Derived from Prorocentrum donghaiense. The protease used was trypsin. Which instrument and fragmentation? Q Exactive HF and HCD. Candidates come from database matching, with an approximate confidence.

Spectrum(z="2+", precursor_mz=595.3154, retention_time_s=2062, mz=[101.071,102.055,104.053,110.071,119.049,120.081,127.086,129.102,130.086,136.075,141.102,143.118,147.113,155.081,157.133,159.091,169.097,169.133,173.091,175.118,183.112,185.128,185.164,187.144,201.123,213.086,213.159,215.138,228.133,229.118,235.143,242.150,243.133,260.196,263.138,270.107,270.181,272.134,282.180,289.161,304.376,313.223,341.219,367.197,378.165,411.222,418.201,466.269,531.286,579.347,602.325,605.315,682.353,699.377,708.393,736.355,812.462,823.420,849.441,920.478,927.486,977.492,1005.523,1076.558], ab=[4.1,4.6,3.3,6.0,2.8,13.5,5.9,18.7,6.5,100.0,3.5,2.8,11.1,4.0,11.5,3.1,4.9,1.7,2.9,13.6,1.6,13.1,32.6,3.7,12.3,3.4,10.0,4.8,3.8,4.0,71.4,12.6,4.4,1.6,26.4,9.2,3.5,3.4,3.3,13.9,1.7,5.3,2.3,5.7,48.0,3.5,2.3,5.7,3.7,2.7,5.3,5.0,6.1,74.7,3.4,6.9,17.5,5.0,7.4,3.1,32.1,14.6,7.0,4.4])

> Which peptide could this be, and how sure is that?
YVDLPALENR, 0.99

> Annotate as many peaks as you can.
[(136.075, "imm(Y)"), (699.377, "y6+"), (235.143, "a2+"), (378.165, "b3+"), (927.486, "y8+"), (263.138, "b2+"), (812.462, "y7+"), (289.161, "y2+"), (175.118, "y1+"), (185.128, "internal AL"), (201.123, "internal DL-CO"), (157.133, "internal AL-CO"), (682.353, "y6-NH3+"), (602.325, "y5+"), (169.097, "internal PA"), (215.138, "internal LE-CO"), (102.055, "imm(E)"), (243.133, "internal LE"), (229.118, "internal DL"), (531.286, "y4+"), (141.102, "internal PA-CO"), (411.222, "internal PALE"), (272.134, "y2-NH3+"), (282.180, "internal LPA"), (418.201, "y3+")]

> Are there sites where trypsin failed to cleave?
Count: 0.

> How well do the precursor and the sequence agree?
The expected m/z is 595.3142, making the error +2.0 ppm.

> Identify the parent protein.
Glutathione S-transferase (PCOR1329_LOCUS8211, A0ABN9Q5U1, Prorocentrum cordatum), residues 44 to 53.